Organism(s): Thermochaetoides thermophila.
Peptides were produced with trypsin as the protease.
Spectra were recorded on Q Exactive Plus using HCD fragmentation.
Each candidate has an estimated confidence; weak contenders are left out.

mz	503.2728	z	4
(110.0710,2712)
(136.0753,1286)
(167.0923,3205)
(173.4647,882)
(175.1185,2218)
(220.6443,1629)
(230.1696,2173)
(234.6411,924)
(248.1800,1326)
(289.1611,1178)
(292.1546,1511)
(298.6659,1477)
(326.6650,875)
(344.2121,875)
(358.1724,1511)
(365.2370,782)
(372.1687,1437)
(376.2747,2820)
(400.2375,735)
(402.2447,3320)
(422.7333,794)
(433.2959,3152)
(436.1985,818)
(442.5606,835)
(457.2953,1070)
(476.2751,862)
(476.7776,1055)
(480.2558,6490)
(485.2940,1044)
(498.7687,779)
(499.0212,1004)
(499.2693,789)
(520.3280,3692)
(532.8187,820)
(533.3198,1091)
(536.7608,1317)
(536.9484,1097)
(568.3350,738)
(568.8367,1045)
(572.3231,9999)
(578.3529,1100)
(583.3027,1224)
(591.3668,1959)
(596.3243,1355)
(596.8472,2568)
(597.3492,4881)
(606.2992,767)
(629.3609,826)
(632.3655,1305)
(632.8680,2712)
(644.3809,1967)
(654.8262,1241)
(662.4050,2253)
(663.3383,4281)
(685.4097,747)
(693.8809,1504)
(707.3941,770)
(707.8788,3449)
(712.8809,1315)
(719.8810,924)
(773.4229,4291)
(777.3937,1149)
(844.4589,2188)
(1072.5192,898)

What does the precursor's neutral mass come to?
2009.062 Da, the result of (m/z minus 1.00728) times 4.

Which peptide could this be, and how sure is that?
[TMT6plex]-NLDIPRPSYEH[Carbamidomethyl]LNR - 90%

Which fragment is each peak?
175.1185,y1 +R
289.1611,y2 +N
402.2447,y3 +L
596.3243,y4 +H[Carbamidomethyl]
298.6659,y4(2+)
1072.5192,y8
536.7608,y8(2+)
358.1724,y8(3+)
663.3383,y10(2+) +PR
442.5606,y10(3+)
719.8810,y11(2+) +I
480.2558,y11(3+)
777.3937,y12(2+) +D
344.2121,b1 +[TMT6plex]-N
457.2953,b2 +L
572.3231,b3 +D
685.4097,b4 +I
707.8788,b10(2+)
536.9484,b11(3+) +H[Carbamidomethyl]
606.2992,y9-17(2+)
654.8262,y10-17(2+)
498.7687,prec-18(4+)
110.0710,imm. H
136.0753,imm. Y
230.1696,tag ion
499.0212,prec-18(4+) iso1
499.2693,prec-18(4+) iso2

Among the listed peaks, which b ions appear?
b1, b2, b3, b4, b10 and b11.

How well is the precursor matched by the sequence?
Since the calculated m/z is 503.2734, the error works out to -1.2 ppm.

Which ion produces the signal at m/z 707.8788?
The peak at m/z 707.8788 belongs to b10(2+), i.e. the first 10 residues (NLDIPRPSYE), charge 2+.

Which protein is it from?
Tubulin alpha chain (CTHT_0073290, G0SHT4, Chaetomium thermophilum), residues 217 to 230.